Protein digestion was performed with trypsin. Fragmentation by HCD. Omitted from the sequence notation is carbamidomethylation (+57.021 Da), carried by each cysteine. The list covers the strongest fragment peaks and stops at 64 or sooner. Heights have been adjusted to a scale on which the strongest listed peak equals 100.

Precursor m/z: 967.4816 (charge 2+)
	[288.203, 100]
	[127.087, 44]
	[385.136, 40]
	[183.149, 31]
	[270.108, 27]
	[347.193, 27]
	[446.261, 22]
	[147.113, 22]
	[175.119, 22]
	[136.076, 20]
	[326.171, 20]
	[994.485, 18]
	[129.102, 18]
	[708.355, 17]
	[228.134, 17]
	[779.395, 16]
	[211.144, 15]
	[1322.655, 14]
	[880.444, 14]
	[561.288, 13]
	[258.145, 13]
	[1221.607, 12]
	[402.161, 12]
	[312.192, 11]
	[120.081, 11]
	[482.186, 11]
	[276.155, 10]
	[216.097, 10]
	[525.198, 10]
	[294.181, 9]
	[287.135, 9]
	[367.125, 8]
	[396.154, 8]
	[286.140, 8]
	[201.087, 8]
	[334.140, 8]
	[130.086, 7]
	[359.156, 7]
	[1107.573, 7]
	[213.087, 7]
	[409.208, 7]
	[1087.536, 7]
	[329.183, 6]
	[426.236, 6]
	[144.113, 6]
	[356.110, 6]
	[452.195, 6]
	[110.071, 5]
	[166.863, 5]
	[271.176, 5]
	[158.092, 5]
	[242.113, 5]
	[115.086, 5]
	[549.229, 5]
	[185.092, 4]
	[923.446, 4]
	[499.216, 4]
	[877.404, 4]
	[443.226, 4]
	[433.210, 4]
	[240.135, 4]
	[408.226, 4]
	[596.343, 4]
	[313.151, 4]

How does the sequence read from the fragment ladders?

The precursor sits at m/z 967.4816 with charge 2+, so the neutral mass is 1932.949 Da.

We read the y series from the C-terminus, starting from water plus a proton (19.018):
y1 147.113: +128.095 = K
y2 276.155: +129.042 = E
y3 347.193: +71.038 = A
y4 446.261: +99.068 = V
y5 561.288: +115.027 = D
y6 708.355: +147.067 = F
y7 779.395: +71.040 = A
y8 880.444: +101.049 = T
y9 994.485: +114.041 = N
y10 1107.573: +113.088 = L/I
y11 1221.607: +114.034 = N
y12 1322.655: +101.048 = T
From the last y ion to the whole peptide (MH+): 611.30 = an unread stretch

Beginning at a proton (1.007), read the b ions from the N-terminus:
b 287.135: +286.128 = an unread stretch
b 402.161: +115.026 = D
b 499.216: +97.055 = P

Across the two ladders, b 499.216 to the complement of y 1322.655: 113.09 = L/I

So far the sequence reads <286.128>DPLTNLNTAFDVAEK, with masses in place of the unread parts. L is written for L/I.

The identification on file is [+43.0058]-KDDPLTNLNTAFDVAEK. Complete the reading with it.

The gap of 286.128 is [+43.0058]-KD, calculated 286.128.
The peptide's calculated mass is 1932.943 Da.

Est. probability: 99%
Peak annotations:
m/z 120.081: immonium F
m/z 129.102: y1-H2O
m/z 130.086: y1-NH3
m/z 144.113: a1
m/z 147.113: y1
m/z 183.149: int(PL-CO)
m/z 185.092: int(DP-CO)
m/z 201.087: int(AE)
m/z 211.144: int(PL)
m/z 213.087: int(DP)
m/z 216.097: int(TN)
m/z 228.134: int(NL)
m/z 258.145: y2-H2O
m/z 270.108: b2-NH3
m/z 276.155: y2
m/z 286.140: int(DVA)
m/z 287.135: b2
m/z 294.181: int(PLT-H2O)
m/z 312.192: int(PLT)
m/z 326.171: int(DPL)
m/z 329.183: y3-H2O
m/z 334.140: int(AFD)
m/z 347.193: y3
m/z 385.136: b3-NH3
m/z 402.161: b3
m/z 426.236: int(PLTN)
m/z 433.210: int(AFDV)
m/z 443.226: int(TNLN)
m/z 446.261: y4
m/z 482.186: b4-NH3
m/z 499.216: b4
m/z 561.288: y5
m/z 708.355: y6
m/z 779.395: y7
m/z 880.444: y8
m/z 923.446: b8-NH3
m/z 994.485: y9
m/z 1107.573: y10
m/z 1221.607: y11
m/z 1322.655: y12